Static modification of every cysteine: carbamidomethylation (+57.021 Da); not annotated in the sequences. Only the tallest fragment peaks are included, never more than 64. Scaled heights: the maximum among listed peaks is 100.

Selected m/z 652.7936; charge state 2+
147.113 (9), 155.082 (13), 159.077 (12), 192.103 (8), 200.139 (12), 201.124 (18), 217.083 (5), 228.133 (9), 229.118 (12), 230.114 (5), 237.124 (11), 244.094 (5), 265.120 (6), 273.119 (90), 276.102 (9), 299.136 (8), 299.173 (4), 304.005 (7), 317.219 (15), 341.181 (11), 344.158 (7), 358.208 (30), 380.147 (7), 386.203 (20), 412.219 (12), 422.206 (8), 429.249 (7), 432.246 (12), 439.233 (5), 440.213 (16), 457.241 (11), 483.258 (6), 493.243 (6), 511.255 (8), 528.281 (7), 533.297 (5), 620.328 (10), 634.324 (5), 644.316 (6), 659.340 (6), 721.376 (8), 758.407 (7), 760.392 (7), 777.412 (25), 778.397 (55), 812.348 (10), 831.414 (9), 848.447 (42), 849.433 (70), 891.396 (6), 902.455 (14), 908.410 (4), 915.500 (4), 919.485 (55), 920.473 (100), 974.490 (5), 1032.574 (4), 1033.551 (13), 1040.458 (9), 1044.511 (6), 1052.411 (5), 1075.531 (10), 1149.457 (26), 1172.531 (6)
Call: YTDLPHGATSEN
Estimated confidence: long shot, 25%
Neutral mass: 1303.573 Da
Assignments: 237.124 [a2+]; 244.094 [y2-H2O+]; 265.120 [b2+]; 380.147 [b3+]; 812.348 [y8+]; 908.410 [y9-NH3+]; 1040.458 [y10+]; 1172.531 [b11+]

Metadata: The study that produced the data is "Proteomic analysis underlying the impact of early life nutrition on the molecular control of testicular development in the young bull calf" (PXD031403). The biological material was derived from Bos taurus. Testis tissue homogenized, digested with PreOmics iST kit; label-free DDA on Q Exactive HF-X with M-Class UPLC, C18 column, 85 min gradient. Conditions of this sample: material: testes parenchyma. The sample was digested using trypsin. Frag. method: HCD.